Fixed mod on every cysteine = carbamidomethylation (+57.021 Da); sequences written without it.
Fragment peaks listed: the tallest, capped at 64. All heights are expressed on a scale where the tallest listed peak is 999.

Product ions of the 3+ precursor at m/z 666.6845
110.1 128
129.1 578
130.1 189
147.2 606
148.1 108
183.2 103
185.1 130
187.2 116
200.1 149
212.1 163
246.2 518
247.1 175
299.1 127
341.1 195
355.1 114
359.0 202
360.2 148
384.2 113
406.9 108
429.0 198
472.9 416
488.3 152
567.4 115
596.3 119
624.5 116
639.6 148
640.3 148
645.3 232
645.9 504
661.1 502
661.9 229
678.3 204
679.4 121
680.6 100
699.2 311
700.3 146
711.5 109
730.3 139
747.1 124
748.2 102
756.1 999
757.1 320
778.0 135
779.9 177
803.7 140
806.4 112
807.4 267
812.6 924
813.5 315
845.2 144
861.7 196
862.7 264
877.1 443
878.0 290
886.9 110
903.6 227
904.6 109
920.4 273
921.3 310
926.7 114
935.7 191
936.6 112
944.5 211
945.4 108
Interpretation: KM[Oxidation]VLPNLLEHETMAEVK
Probability correct: 99%
PTMs: oxidation on M2
Precursor error: -0.4 ppm
Intensity explained: 43%
Bonds covered: 9 of 16
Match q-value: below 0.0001
Measured neutral mass: 1997.032 Da
Order taken from the database: M2-L4, P5-L7, L8-E9, M13-E15
Ions assigned:
m/z 756.1: y13++
m/z 812.6: y14++ or b14++
m/z 147.2: y1
m/z 129.1: y1-H2O
m/z 246.2: y2
m/z 877.1: b15++
m/z 472.9: y8++
m/z 807.4: y7
m/z 944.5: y8
m/z 678.3: y6
m/z 935.7: y16++
m/z 488.3: b4
m/z 110.1: immonium H
m/z 596.3: b10++
m/z 567.4: b5-H2O
m/z 926.7: b16++ or y16-H2O++
m/z 711.5: b12++
m/z 406.9: b7++
m/z 945.4: y8 iso1

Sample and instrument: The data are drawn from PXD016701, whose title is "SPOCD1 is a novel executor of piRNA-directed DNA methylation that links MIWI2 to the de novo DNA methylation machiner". The sample analysed here came from Mus musculus. Conditions of this sample: material: foetal testis; time: embryonic day 16.5; genotype: wild type; treatment: benzonase; extract: anti-HA immunoprecipitation. Digested with trypsin. Acquisition details: instrument Orbitrap Fusion Lumos, fragmentation HCD. Fragment m/z values are accurate only to about 0.5.